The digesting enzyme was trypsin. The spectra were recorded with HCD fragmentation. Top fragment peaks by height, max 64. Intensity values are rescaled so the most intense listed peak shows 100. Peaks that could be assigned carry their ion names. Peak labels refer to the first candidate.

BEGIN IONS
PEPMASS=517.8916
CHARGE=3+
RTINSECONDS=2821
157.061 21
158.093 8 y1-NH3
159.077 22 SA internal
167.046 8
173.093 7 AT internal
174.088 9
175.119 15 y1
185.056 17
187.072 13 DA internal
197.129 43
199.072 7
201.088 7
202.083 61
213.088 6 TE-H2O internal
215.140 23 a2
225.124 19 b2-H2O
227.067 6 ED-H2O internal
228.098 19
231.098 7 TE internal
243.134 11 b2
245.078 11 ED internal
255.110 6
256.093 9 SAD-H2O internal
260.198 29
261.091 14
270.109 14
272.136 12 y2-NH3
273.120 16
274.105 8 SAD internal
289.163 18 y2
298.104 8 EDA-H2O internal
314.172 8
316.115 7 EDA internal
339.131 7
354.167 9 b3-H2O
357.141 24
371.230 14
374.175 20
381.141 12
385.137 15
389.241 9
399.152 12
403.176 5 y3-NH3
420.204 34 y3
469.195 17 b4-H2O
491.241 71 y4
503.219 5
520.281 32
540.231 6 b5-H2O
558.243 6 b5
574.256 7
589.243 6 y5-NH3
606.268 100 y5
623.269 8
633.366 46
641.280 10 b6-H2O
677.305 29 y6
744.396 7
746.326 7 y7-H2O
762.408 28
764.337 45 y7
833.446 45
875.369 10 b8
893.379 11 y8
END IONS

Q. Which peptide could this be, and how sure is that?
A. ELEDATESADAMNR
Reliability: firm
Probable co-eluting peptide: SNAEIMEIK, charge 2, m/z 517.76; its peaks: 202.083 -> b2, 260.198 -> y2, 273.120 -> b3, 389.241 -> y3, 520.281 -> y4, 633.366 -> y5, 762.408 -> y6, 833.446 -> y7